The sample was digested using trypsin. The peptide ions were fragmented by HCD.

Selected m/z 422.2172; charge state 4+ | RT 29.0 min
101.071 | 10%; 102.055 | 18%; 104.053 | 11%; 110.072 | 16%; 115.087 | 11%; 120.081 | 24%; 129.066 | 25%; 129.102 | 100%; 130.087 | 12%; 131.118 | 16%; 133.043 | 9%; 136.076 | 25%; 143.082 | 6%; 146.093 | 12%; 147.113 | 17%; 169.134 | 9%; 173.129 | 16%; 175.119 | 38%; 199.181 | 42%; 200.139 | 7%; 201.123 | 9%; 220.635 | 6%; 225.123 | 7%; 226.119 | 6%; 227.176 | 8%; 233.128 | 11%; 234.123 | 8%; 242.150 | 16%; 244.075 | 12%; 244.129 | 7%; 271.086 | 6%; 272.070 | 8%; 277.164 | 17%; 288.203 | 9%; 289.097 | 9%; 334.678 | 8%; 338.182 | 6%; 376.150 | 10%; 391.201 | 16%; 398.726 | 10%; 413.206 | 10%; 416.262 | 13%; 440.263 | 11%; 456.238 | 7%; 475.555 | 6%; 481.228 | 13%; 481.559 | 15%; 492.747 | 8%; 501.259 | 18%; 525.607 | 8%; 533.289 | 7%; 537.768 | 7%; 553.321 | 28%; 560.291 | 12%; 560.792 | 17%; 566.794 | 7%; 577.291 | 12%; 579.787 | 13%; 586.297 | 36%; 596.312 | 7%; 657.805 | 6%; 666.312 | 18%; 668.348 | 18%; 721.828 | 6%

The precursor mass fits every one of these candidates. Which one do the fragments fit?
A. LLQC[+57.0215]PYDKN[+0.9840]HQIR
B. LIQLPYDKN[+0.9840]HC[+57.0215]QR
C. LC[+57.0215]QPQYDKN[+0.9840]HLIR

LLQC[+57.0215]PYDKN[+0.9840]HQIR (A). Counting the matched b and y ions gives 14 for A, 3 for B and 2 for C.

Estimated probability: 0.99
Marked peaks: 101.071 [immonium Q] | 110.072 [immonium H] | 133.043 [immonium C(cam)] | 136.076 [immonium Y] | 175.119 [y1] | 199.181 [a2] | 227.176 [b2] | 277.164 [y4++] | 288.203 [y2] | 334.678 [y5++] | 376.150 [int PYD] | 391.201 [y9+++] | 398.726 [y6++] | 416.262 [y3] | 456.238 [y7++] | 537.768 [y8++] | 553.321 [y4] | 577.291 [y9-H2O++] | 586.297 [y9++] | 657.805 [y10-NH3++] | 666.312 [y10++] | 668.348 [y5] | 721.828 [y11-NH3++]